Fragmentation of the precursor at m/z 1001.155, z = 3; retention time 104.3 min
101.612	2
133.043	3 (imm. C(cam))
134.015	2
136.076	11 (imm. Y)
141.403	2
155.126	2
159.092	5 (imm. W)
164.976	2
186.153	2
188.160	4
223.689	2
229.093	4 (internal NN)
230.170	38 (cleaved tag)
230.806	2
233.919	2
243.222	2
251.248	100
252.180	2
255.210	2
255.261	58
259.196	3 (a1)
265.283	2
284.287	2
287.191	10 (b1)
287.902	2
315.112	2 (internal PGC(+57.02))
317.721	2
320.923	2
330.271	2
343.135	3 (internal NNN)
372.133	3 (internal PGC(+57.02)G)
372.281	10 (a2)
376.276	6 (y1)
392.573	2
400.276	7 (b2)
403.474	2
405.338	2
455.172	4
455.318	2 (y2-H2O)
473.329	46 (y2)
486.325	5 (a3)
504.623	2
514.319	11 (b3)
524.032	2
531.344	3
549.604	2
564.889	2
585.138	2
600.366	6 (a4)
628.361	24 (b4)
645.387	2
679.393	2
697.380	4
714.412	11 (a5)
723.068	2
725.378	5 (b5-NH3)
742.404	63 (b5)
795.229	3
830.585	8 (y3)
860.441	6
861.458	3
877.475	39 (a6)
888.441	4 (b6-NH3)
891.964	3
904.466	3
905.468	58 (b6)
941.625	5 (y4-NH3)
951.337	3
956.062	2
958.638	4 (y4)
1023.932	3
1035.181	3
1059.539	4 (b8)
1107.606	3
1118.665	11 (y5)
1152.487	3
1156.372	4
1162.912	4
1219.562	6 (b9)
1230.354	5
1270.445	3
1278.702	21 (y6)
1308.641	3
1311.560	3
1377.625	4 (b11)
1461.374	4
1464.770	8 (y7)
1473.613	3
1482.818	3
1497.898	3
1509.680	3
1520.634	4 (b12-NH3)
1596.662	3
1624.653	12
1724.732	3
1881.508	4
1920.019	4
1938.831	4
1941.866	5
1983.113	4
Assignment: (+229.16)-GINNNYPGC(+57.02)GTC(+57.02)WC(+57.02)C(+57.02)QK(+229.16)PK(+229.16) - confident, 99%
Chemical formula: C119[13C]12H204N33[15N]3O36S4; Calculated monoisotopic mass: 3000.4435 Da; Share of listed intensity explained: 57%; Bond coverage: 16 of 18; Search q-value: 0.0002; Residues whose order the peaks leave open: P7-G8, G10-T11

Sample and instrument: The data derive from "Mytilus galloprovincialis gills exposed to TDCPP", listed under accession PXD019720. Source organism: Mytilus galloprovincialis. Conditions of this sample: run type: fraction series; material: gills; mixed conditions: control, solvent control (acetone) and TDCPP 10 µg/L at 7 and 28 days; extract: high pH reversed-phase peptide fraction; fraction: fraction 7. The proteins had been digested by trypsin. Data acquired on LTQ Orbitrap Elite.